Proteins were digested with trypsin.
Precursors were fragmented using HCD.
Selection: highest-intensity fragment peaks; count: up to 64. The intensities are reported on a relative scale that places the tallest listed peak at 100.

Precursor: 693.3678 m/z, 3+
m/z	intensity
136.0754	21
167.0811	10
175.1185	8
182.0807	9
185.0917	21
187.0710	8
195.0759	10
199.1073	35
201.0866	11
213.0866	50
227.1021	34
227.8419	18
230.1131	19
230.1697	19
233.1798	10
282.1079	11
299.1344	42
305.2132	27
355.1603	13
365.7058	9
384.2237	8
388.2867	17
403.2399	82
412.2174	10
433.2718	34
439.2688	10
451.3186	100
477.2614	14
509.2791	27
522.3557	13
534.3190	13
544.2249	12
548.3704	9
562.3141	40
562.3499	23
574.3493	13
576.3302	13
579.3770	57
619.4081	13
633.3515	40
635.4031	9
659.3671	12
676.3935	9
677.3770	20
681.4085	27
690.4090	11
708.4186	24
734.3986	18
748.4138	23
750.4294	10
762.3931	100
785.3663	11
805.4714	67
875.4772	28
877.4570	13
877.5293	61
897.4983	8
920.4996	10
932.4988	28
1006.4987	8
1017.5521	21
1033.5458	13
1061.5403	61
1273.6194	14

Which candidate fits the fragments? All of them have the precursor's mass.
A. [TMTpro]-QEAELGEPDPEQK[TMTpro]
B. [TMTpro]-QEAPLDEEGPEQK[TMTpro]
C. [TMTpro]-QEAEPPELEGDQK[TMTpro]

Answer: A ([TMTpro]-QEAELGEPDPEQK[TMTpro]).

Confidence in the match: firm, 99%
Ions assigned:
internal PD-CO 185.0917
internal GE 187.0710
internal EP-CO 199.1073
internal EA 201.0866
internal PD 213.0866
internal EP 227.1021
cleaved tag 305.2132
internal PEQ 355.1603
y4++ 403.2399
b1 433.2718
y1 451.3186
y6++ 509.2791
a2 534.3190
b2 562.3141
y2-NH3 562.3499
y2 579.3770
b3 633.3515
y3-H2O 690.4090
y3 708.4186
a4 734.3986
b4 762.3931
y4 805.4714
b5 875.4772
y5 920.4996
b6 932.4988
y6 1017.5521
a7 1033.5458
b7 1061.5403
b9 1273.6194